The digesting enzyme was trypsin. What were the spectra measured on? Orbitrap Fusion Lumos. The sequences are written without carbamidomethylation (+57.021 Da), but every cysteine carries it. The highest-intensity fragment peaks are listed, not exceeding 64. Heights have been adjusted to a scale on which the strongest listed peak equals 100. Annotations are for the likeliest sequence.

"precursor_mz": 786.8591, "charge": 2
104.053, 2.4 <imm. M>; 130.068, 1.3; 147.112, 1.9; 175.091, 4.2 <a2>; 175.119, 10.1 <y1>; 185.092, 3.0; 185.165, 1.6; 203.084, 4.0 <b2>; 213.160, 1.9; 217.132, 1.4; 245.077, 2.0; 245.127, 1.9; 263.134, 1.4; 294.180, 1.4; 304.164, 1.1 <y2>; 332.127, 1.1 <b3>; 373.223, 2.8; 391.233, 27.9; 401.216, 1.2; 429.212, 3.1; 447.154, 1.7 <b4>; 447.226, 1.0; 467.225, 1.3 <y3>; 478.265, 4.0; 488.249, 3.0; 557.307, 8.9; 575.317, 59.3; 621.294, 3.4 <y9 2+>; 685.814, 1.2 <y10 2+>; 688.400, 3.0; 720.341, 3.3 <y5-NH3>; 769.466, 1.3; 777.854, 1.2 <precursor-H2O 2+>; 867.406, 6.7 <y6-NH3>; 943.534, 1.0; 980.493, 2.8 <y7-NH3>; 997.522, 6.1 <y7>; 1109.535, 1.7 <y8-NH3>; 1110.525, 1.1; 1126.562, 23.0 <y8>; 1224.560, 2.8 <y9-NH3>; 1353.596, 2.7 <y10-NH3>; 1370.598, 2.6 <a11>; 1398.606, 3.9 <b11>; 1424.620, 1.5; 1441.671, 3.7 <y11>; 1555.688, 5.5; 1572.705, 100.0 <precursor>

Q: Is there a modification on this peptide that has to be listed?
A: None to report.

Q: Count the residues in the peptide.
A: Number of residues: 12.

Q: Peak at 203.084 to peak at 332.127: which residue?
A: Spacing 129.043 -> glutamate (E), residue mass 129.043.

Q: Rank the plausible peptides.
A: MAEDELFNRYER (confidence 0.99)

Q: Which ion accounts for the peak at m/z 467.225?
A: m/z 467.225 corresponds to y3, i.e. the last 3 residues (YER), charge 1+.